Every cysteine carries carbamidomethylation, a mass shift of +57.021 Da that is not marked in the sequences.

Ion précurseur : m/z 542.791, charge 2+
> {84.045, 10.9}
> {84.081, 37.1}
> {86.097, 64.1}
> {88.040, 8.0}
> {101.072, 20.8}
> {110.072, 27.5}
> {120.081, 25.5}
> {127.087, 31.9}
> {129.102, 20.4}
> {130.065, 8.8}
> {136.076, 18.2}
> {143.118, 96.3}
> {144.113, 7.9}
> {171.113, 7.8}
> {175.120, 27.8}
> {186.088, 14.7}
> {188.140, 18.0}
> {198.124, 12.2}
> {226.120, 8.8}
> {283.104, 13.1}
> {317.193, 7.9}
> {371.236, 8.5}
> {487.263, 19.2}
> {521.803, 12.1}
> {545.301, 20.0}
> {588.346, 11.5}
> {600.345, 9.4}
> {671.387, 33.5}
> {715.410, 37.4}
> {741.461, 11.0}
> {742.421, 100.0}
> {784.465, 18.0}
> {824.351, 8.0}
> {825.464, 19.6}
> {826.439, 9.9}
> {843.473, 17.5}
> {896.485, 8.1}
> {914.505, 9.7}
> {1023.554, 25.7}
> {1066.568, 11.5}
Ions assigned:
ion	m/z
y1	175.120
y4	588.346
y6	784.465
b2	186.088
b3-H2O	283.104
a1	101.072
E-H2O immonium	84.045
L/I immonium	86.097
D immonium	88.040
Top hit: QGDPVEK[+43.0058]LR
Probability correct: 65%
Not ruled out: none

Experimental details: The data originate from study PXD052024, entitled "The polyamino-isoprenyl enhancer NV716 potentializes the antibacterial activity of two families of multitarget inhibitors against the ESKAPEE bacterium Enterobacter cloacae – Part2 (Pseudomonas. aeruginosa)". The sample analysed here came from Pseudomonas aeruginosa BWHPSA046. The sample: strain: PAO1; material: total cell lysate; extract: streptavidin enrichment of desthiobiotin-clicked proteins. Proteolysis was carried out with trypsin. Analysis was carried out on Q Exactive Plus. These are deconvoluted peaks, so an ion of higher charge, the precursor included, can appear at its 1+ m/z.